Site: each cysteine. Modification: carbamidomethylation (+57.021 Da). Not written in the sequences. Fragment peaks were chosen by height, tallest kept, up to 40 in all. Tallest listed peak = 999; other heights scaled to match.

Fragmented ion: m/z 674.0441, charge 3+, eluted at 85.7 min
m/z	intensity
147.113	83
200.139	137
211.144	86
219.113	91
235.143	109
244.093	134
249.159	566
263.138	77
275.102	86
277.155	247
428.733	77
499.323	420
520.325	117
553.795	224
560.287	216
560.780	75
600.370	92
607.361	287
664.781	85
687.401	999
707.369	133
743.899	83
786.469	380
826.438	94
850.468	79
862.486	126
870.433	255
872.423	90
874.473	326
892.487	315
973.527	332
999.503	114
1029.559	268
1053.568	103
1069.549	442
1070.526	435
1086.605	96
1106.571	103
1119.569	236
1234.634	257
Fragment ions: {"y1 +K": 147.113, "y5": 499.323, "y6 +T": 600.370, "y7 +S": 687.401, "y8 +V": 786.469, "y10 +DQ": 1029.559, "y14 2+": 707.369, "b5": 520.325, "b6 +S": 607.361, "b9 +PST": 892.487, "b11 +VD": 1106.571, "b11 2+": 553.795, "b12 +Q": 1234.634, "y2-H2O": 200.139, "b9-H2O": 874.473, "b10-H2O": 973.527, "PL internal": 211.144, "DQ internal": 244.093}
Rank 1: LGLHVSPSTVDQVSTPLAAK
Confidence in the match: 99%
Mods: none; Formula: C89H150N24O29; Explained intensity: 55%; Backbone bonds with an ion: 10 of 19; Taxon: Mus musculus; Observed mass: 2019.110 Da; Stretches of unproven order: L1-V5, P7-T9, P16-A19

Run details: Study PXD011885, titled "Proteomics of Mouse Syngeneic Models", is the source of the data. This sample is of Mus musculus origin. The sample: strain: CT26; tumor type: colorectal cancer; extract: membrane-enriched fraction. Enzyme: trypsin. Fragment spectra were generated by HCD and measured on Q Exactive.